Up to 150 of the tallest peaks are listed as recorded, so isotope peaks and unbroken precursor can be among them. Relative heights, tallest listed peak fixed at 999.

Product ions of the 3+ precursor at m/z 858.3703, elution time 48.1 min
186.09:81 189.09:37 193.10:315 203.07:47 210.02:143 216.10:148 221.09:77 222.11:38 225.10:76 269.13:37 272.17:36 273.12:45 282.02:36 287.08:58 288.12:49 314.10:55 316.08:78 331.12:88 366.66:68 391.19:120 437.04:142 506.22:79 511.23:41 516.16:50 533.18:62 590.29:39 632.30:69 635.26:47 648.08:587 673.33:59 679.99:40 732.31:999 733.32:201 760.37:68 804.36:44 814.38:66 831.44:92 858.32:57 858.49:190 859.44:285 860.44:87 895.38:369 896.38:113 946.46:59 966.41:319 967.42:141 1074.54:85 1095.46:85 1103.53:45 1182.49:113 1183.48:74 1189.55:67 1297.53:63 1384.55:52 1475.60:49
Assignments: 186.09 (int QG) | 203.07 (int DS) | 216.10 (int SQ) | 273.12 (int QGS) | 288.12 (int SEA) | 331.12 (int SQD) | 366.66 (y6^2) | 391.19 (y3) | 506.22 (y4) | 635.26 (y5) | 673.33 (b6) | 732.31 (y6) | 733.32 (y6 isotope) | 760.37 (b7) | 804.36 (b15^2) | 895.38 (y7) | 896.38 (y7 isotope) | 946.46 (b9) | 966.41 (y8) | 967.42 (y8 isotope) | 1074.54 (b10) | 1095.46 (y9) | 1182.49 (y10) | 1183.48 (y10 isotope) | 1189.55 (b11) | 1297.53 (y11) | 1384.55 (y12)
Suggested sequence: SR[+0.9840]RQGSSVSQDSDSEAYPEDSER
Certainty: tentative, 50%
Other contenders: SRR[+0.9840]QGSSVSQDSDSEAYPEDSER (tentative, 45%)
The peaks do not settle the modification site.
Source protein: Filaggrin (FLG, P20930) | Taxon: Homo sapiens | Neutral mass: 2572.089 Da

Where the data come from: The material is from Homo sapiens. Experimental condition: material: reconstructed human epidermis; treatment: phthalic anhydride (13C). Proteins were cut into peptides with trypsin. The mass spectrometer used for acquisition was Q Exactive HF.